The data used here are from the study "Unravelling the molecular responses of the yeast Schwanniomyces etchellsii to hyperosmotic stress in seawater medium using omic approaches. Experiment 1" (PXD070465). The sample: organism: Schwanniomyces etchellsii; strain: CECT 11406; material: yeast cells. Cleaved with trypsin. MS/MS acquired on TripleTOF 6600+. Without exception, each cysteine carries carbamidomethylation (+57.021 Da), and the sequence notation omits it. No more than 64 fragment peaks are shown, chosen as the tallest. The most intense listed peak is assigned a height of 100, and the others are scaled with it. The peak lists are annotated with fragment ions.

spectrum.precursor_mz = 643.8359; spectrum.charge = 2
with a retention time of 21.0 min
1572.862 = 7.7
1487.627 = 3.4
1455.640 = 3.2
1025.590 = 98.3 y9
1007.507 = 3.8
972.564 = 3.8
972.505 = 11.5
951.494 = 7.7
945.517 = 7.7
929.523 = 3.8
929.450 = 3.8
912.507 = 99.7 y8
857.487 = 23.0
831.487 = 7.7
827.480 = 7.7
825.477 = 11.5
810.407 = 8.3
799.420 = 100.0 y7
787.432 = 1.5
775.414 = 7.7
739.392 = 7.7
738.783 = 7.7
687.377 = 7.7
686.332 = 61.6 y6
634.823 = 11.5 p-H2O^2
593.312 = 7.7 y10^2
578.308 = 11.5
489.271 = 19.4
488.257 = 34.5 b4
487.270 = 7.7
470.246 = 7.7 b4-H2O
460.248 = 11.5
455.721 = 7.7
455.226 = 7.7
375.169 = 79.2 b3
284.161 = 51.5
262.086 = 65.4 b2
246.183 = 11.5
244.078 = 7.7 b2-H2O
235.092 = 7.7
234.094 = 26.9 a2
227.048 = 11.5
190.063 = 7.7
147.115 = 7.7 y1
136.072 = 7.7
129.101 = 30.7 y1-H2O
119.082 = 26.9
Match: TCLLISYTTSK
How sure: 99%
Runners-up: none
Theoretical neutral mass: 1285.6588 Da
Matched intensity: 65%
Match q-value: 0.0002
Precursor neutral mass: 1285.657 Da